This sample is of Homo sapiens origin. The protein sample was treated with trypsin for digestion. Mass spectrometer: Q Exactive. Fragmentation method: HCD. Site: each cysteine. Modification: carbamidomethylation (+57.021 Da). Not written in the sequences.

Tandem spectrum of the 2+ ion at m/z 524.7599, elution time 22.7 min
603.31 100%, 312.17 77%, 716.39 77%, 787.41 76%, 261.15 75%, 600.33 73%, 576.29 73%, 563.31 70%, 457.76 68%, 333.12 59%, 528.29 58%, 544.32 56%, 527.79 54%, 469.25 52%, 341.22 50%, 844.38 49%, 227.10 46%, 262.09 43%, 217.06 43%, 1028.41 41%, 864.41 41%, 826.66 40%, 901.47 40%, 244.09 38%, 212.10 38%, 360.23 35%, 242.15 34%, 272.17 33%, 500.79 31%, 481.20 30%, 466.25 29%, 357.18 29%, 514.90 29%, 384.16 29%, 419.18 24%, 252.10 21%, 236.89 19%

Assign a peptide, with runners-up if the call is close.
  M[Oxidation]NALNEVNK | 99%

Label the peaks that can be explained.
261.15 → y2
360.23 → y3
603.31 → y5
716.39 → y6
901.47 → y8
262.09 → b2
333.12 → b3